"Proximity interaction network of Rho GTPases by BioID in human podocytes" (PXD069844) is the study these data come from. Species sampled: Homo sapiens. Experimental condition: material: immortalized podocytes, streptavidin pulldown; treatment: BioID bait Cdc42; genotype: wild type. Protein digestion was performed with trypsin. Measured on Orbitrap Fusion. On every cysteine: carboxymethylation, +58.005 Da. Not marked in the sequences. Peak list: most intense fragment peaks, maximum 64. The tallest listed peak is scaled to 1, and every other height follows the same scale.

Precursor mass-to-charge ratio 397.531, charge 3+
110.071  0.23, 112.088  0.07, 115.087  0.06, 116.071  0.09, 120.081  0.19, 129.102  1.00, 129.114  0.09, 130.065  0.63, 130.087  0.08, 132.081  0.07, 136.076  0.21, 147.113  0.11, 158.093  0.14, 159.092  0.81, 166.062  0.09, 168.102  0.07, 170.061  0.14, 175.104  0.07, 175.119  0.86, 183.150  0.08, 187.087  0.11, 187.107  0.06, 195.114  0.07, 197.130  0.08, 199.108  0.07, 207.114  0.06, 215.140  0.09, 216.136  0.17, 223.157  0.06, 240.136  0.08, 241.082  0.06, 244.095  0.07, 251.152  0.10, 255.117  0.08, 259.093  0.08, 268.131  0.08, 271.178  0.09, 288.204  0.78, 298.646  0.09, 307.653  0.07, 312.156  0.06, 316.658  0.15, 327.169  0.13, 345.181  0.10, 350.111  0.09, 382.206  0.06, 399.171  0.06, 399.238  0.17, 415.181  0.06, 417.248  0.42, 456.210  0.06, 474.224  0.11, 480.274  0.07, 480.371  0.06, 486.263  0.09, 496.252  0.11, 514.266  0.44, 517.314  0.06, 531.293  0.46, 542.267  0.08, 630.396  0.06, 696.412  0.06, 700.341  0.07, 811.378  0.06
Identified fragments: 175.119 (y1); 288.204 (y2); 417.248 (y3); 531.293 (y4); 216.136 (b2); 345.181 (b3); 474.224 (b4); 158.093 (y1-NH3); 271.178 (y2-NH3); 399.238 (y3-H2O); 514.266 (y4-NH3); 700.341 (y5-NH3); 199.108 (b2-NH3); 327.169 (b3-H2O); 456.210 (b4-H2O); 241.082 (int(EE-H2O)); 244.095 (int(NE)); 259.093 (int(EE)); 112.088 (immonium R-NH3); 129.114 (immonium R); 159.092 (immonium W)
Likeliest peptide: SKEEWNEIR
Confidence in the match: 99%
PTMs: none | Matched intensity: 50% | Bonds covered: 7 of 8 | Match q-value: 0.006 | Measured neutral mass: 1189.571 Da